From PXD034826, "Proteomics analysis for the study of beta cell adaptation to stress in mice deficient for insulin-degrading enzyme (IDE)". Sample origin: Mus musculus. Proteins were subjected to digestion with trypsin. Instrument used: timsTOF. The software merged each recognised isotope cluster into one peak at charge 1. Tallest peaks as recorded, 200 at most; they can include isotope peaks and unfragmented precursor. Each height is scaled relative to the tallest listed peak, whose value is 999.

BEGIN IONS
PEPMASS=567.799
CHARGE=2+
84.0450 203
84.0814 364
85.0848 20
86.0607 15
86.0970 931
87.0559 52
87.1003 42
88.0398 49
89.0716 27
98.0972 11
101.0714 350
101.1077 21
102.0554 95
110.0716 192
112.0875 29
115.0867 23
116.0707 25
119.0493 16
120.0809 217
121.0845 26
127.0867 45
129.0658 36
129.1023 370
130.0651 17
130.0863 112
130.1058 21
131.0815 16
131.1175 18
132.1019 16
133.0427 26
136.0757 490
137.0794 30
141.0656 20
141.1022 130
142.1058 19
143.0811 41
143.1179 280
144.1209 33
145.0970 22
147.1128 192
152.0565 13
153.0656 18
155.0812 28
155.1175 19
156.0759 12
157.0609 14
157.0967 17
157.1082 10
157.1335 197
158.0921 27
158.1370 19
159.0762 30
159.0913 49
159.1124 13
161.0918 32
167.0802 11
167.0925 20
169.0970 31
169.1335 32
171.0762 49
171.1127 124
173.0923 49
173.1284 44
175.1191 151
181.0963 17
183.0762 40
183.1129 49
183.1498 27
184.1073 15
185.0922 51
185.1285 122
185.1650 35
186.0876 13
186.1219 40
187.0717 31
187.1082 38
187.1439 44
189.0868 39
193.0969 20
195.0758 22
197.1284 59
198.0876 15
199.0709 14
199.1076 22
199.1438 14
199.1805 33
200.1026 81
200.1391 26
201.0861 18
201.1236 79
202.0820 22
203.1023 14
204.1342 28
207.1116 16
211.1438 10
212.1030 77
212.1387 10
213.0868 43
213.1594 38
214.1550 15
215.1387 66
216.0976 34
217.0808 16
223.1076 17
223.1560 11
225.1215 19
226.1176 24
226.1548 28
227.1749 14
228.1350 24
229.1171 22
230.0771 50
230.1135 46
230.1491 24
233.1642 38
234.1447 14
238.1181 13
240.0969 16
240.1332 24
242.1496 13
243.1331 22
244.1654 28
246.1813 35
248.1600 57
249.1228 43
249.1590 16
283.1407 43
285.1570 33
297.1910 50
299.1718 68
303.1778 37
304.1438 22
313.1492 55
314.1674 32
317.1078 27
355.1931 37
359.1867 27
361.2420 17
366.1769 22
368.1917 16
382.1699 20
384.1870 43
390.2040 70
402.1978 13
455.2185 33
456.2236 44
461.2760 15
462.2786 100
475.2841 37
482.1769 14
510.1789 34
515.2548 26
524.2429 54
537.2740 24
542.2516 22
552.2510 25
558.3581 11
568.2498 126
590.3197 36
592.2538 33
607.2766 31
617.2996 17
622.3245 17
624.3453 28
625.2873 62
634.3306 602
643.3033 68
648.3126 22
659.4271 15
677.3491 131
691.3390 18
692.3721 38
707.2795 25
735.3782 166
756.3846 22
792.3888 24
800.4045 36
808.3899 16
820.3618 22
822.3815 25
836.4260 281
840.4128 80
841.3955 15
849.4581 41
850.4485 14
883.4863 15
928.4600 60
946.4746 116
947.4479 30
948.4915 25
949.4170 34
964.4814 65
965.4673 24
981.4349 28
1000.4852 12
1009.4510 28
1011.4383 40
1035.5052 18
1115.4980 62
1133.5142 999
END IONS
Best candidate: VAQTTPFNTR
Confidence in the match: 99%
Explained intensity: 24%
Backbone bonds with an ion: 6 of 9
What each peak is: 84.05 imm Q-NH3, 87.06 imm N, 101.07 imm Q, 112.09 imm R-NH3, 120.08 imm F, 121.08 imm F isotope, 143.12 a2, 144.12 a2 isotope, 157.11 y1-H2O, 158.09 y1-NH3, 171.11 b2, 175.12 y1, 299.17 b3, 359.19 y6-H2O++, 368.19 y6++, 402.20 int AQTT, 537.27 y4, 617.30 y5-NH3, 634.33 y5, 735.38 y6, 836.43 y7, 946.47 y8-H2O, 964.48 y8